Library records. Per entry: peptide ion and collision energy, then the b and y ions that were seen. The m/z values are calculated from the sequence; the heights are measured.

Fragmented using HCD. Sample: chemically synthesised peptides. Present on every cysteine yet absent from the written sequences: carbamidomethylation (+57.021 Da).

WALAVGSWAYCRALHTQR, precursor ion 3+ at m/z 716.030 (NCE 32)
175.119|0.108 <y1>
258.124|0.708 <b2>
371.208|0.217 <b3>
404.225|0.013 <y3>
442.245|0.107 <b4>
521.272|0.016 <y8²⁺>
602.804|0.042 <y9²⁺>
638.322|0.083 <y10²⁺>
685.367|0.012 <b7>
725.405|0.017 <y6>
731.362|0.070 <y11²⁺>
774.878|0.146 <y12²⁺>
803.389|0.991 <y13²⁺>
803.403|0.991 <b14²⁺>
852.923|0.733 <y14²⁺>
888.442|0.976 <y15²⁺>
944.984|1.000 <y16²⁺>
980.502|0.416 <y17²⁺>
1105.547|0.017 <b10>

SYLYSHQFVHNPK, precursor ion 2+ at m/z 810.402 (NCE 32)
147.113|0.160 <y1>
244.166|0.890 <y2>
251.103|1.000 <b2>
358.208|0.353 <y3>
364.187|0.432 <b3>
495.267|0.232 <y4>
503.764|0.185 <y8²⁺>
547.281|0.148 <y9²⁺>
594.336|0.123 <y5>
628.812|0.184 <y10²⁺>
631.801|0.070 <b10²⁺>
685.354|0.169 <y11²⁺>
688.823|0.136 <b11²⁺>
741.404|0.196 <y6>
869.463|0.209 <y7>
879.400|0.249 <b7>
1006.522|0.245 <y8>
1026.468|0.194 <b8>
1093.554|0.435 <y9>
1125.536|0.283 <b9>
1256.617|0.209 <y10>
1262.595|0.118 <b10>
1369.701|0.041 <y11>
1376.638|0.196 <b11>

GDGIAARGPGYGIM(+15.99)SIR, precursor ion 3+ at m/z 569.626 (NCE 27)
173.056|0.033 <b2>
175.119|0.007 <y1>
230.077|0.045 <b3>
261.639|0.002 <y4²⁺>
343.161|0.022 <b4>
346.692|0.003 <y6²⁺>
375.235|0.012 <y3>
414.198|0.003 <b5>
428.223|0.003 <y7²⁺>
505.260|0.003 <y9²⁺>
508.251|0.002 <b11²⁺>
522.270|0.041 <y4>
533.771|0.007 <y10²⁺>
536.762|0.003 <b12²⁺>
611.822|0.029 <y11²⁺>
635.354|0.008 <y5>
641.337|0.003 <b7>
647.340|0.179 <y12²⁺>
682.859|1.000 <y13²⁺>
692.376|0.030 <y6>
698.358|0.002 <b8>
739.401|0.047 <y14²⁺>
767.912|0.146 <y15²⁺>
852.432|0.002 <b10>
855.439|0.006 <y7>
912.461|0.003 <y8>
1015.496|0.008 <b11>
1066.535|0.003 <y10>
1072.517|0.007 <b12>

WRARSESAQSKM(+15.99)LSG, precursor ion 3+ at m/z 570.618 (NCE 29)
163.071|0.093 <y2>
276.155|0.044 <y3>
393.704|0.041 <b6²⁺>
536.768|0.102 <b9²⁺>
580.284|0.160 <b10²⁺>
644.331|1.000 <b11²⁺>
717.849|0.170 <b12²⁺>
766.376|0.025 <y7>
774.391|0.039 <b13²⁺>

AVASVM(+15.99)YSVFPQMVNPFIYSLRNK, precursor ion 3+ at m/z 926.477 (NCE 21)
171.113|0.047 <b2>
242.150|0.036 <b3>
329.182|0.055 <b4>
428.250|0.029 <b5>
569.324|0.023 <y9²⁺>
575.286|0.027 <b6>
626.346|0.021 <y10²⁺>
738.349|0.020 <b7>
741.400|0.017 <y12²⁺>
853.956|0.172 <y14²⁺>
924.450|0.019 <b9>
927.490|1.000 <y15²⁺>
977.024|0.059 <y16²⁺>
1020.540|0.157 <y17²⁺>
1071.518|0.033 <b10>
1102.072|0.146 <y18²⁺>
1175.590|0.189 <y19²⁺>
1225.124|0.058 <y20²⁺>
1268.640|0.053 <y21²⁺>
1304.159|0.041 <y22²⁺>

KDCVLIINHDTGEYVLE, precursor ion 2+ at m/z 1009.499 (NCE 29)
148.060|0.136 <y1>
244.129|0.107 <b2>
261.145|0.222 <y2>
360.213|0.035 <y3>
404.160|0.050 <b3>
503.228|0.082 <b4>
604.808|0.073 <b10²⁺>
616.312|0.195 <b5>
655.332|0.092 <b11²⁺>
683.843|0.097 <b12²⁺>
729.396|0.279 <b6>
748.364|0.830 <b13²⁺>
810.388|0.029 <y7>
829.896|1.000 <b14²⁺>
842.480|0.202 <b7>
879.430|0.750 <b15²⁺>
935.972|0.289 <b16²⁺>
956.523|0.042 <b8>
1062.474|0.053 <y9>
1093.582|0.061 <b9>
1176.517|0.070 <y10>
1208.609|0.068 <b10>
1289.601|0.065 <y11>
1402.685|0.031 <y12>

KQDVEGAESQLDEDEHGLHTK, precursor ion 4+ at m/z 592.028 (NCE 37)
147.113|0.774 <y1>
248.160|0.532 <y2>
257.161|0.205 <b2>
372.188|0.171 <b3>
385.219|0.338 <y3>
468.730|0.162 <y8²⁺>
471.256|0.370 <b4>
533.252|0.368 <y9²⁺>
555.325|0.512 <y5>
590.765|0.822 <y10²⁺>
593.291|0.143 <b11²⁺>
600.299|0.277 <b5>
647.307|0.912 <y11²⁺>
657.320|0.945 <b6>
692.384|0.290 <y6>
728.357|1.000 <b7>
754.852|0.364 <y13²⁺>
821.426|0.142 <y7>
857.400|0.388 <b8>
936.453|0.263 <y8>
1065.496|0.176 <y9>
1180.523|0.313 <y10>
1293.607|0.238 <y11>

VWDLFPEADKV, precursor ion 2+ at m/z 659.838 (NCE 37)
246.181|0.282 <y2>
286.155|0.316 <b2>
361.208|0.134 <y3>
401.182|0.590 <b3>
432.245|0.265 <y4>
561.288|0.065 <y5>
658.341|1.000 <y6>
805.409|0.282 <y7>
918.493|0.081 <y8>
1033.520|0.154 <y9>

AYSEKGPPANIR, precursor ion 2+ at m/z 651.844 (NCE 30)
175.119|0.099 <y1>
235.108|0.132 <b2>
322.140|0.115 <b3>
426.756|0.171 <y8²⁺>
451.182|0.043 <b4>
491.277|0.041 <y9²⁺>
534.793|0.188 <y10²⁺>
570.336|0.034 <y5>
579.277|0.038 <b5>
616.325|0.096 <y11²⁺>
636.299|0.171 <b6>
667.389|0.477 <y6>
724.410|1.000 <y7>
852.505|0.187 <y8>
1068.580|0.155 <y10>

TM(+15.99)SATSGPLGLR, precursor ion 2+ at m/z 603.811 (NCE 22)
175.119|0.060 <y1>
249.090|0.561 <b2>
288.203|0.018 <y2>
336.122|0.131 <b3>
345.224|0.094 <y3>
407.159|0.157 <b4>
479.769|0.006 <y10²⁺>
508.207|0.076 <b5>
553.287|0.088 <y11²⁺>
555.361|0.102 <y5>
612.383|0.278 <y6>
652.261|0.020 <b7>
699.415|0.327 <y7>
800.462|0.450 <y8>
862.398|0.032 <b9>
871.500|0.187 <y9>
919.419|0.005 <b10>
958.532|1.000 <y10>
1032.503|0.024 <b11>

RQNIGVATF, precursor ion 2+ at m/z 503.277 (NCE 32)
166.086|0.651 <y1>
256.651|0.022 <b4²⁺>
267.134|0.494 <y2>
285.161|0.119 <b5²⁺>
285.167|0.119 <b2>
334.696|0.051 <b6²⁺>
338.171|0.028 <y3>
370.214|0.009 <b7²⁺>
399.210|0.080 <b3>
420.738|0.074 <b8²⁺>
512.294|0.124 <b4>
569.315|0.550 <b5>
668.384|0.956 <b6>
739.421|1.000 <b7>
840.469|0.278 <b8>